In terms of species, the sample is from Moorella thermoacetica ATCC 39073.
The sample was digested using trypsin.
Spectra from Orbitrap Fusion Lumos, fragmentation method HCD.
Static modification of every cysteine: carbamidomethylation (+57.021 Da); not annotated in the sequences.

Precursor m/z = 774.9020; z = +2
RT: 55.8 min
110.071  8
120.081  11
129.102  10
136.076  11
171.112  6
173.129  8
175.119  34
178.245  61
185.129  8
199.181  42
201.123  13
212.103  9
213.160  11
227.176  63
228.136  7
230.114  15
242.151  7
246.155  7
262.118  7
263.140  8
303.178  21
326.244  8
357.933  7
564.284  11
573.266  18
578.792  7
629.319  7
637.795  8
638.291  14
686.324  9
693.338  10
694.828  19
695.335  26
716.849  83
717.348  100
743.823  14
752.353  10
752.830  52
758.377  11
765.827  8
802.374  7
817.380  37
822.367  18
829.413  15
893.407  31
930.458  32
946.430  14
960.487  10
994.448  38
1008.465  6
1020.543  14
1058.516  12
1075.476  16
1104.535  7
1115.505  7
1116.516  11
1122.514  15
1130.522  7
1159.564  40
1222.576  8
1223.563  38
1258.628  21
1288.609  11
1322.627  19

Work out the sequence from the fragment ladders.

At charge 2+, a precursor m/z of 774.9020 gives a neutral mass of 1547.789 Da.

The y ladder begins at 19.018 (water plus a proton) and is read from the C-terminus:
y1 175.119: +156.101 = R
y ion 564.284: +389.165 = unidentified residues
y ion 822.367: +258.083 = a mass that would fit E + E
y ion 893.407: +71.040 = A
y ion 994.448: +101.041 = T
y ion 1122.514: +128.066 = Q
y ion 1223.563: +101.049 = T
y ion 1322.627: +99.064 = V
Remaining mass between the last y ion and MH+: 226.17 = a mass that would fit L/I + L/I

The b ladder begins at 1.007 (a proton) and is read from the N-terminus:
b2 227.176: +226.169 = a mass that would fit L/I + L/I
b3 326.244: +99.068 = V

Partial sequence: <gap 226.169>VTQTA<gap 258.083><gap 389.165>R.

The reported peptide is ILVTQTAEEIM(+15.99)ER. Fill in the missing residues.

IL accounts for the 226.169 gap (calc. 226.168).
EE accounts for the 258.083 gap (calc. 258.085).
IM(+15.99)E accounts for the 389.165 gap (calc. 389.162).
Its calculated mass is 1547.787 Da, and the precursor gives 1547.789.

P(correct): 99%
Peak assignments: y(1)+ (175.119); a(2)+ (199.181); b(2)+ (227.176); b(3)+ (326.244); y(4)+ (564.284); y(6)+ (822.367); y(7)+ (893.407); y(8)-CH4SO+ (930.458); y(8)+ (994.448); y(9)-CH4SO+ (1058.516); y(9)+ (1122.514); y(10)-CH4SO+ (1159.564); y(10)+ (1223.563); y(11)-CH4SO+ (1258.628); y(11)+ (1322.627)